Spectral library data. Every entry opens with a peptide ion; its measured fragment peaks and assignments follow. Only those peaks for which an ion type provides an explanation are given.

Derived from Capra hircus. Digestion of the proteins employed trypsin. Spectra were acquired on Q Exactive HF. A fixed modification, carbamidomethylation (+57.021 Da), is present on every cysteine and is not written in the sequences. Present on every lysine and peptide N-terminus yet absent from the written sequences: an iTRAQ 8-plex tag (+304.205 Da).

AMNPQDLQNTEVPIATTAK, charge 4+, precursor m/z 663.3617
> m/z:101.071; int:12; annotation:Imm-Q
> m/z:102.055; int:10; annotation:Imm-E
> m/z:104.053; int:7; annotation:Imm-M
> m/z:173.093; int:5; annotation:int(AT)
> m/z:183.149; int:39; annotation:int(PI-CO)
> m/z:211.144; int:22; annotation:int(PI)
> m/z:216.098; int:19; annotation:int(NT)
> m/z:226.119; int:16; annotation:int(PQ)
> m/z:231.098; int:6; annotation:int(TE)
> m/z:282.182; int:12; annotation:int(PIA)
> m/z:305.208; int:12; annotation:tag ion
> m/z:341.146; int:35; annotation:int(PQD)
> m/z:348.251; int:4; annotation:a(1)
> m/z:376.246; int:45; annotation:b(1)
> m/z:451.314; int:54; annotation:y(1)
> m/z:479.291; int:6; annotation:a(2)
> m/z:507.285; int:34; annotation:b(2)
> m/z:522.351; int:37; annotation:y(2)
> m/z:593.335; int:9; annotation:a(3)
> m/z:621.329; int:100; annotation:b(3)
> m/z:623.406; int:15; annotation:y(3)
> m/z:724.454; int:11; annotation:y(4)
> m/z:777.472; int:5; annotation:y(5)-H2O
> m/z:795.485; int:16; annotation:y(5)
> m/z:846.448; int:10; annotation:b(5)
> m/z:944.443; int:5; annotation:b(6)-NH3
> m/z:961.465; int:28; annotation:b(6)
> m/z:987.612; int:5; annotation:y(7)-H2O
> m/z:1005.616; int:14; annotation:y(7)
> m/z:1074.551; int:13; annotation:b(7)
> m/z:1202.617; int:6; annotation:b(8)
P(correct): 0.99

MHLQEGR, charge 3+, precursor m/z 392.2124
> m/z:101.071; int:2; annotation:Imm-Q
> m/z:104.053; int:3; annotation:Imm-M
> m/z:110.071; int:100; annotation:Imm-H
> m/z:112.087; int:3; annotation:Imm-R-NH3
> m/z:158.093; int:7; annotation:y(1)-NH3
> m/z:175.118; int:8; annotation:y(1)
> m/z:215.114; int:4; annotation:y(2)-NH3
> m/z:223.156; int:2; annotation:int(HL-CO)
> m/z:232.140; int:10; annotation:y(2)
> m/z:242.150; int:4; annotation:int(LQ)
> m/z:251.150; int:2; annotation:int(HL)
> m/z:287.159; int:3; annotation:b(2)++
> m/z:361.184; int:3; annotation:y(3)
> m/z:408.254; int:5; annotation:a(1)
> m/z:436.250; int:21; annotation:b(1)
> m/z:471.236; int:2; annotation:y(4)-H2O
> m/z:472.220; int:4; annotation:y(4)-NH3
> m/z:489.243; int:7; annotation:y(4)
> m/z:573.307; int:2; annotation:b(2)
> m/z:602.325; int:7; annotation:y(5)
P(correct): 0.99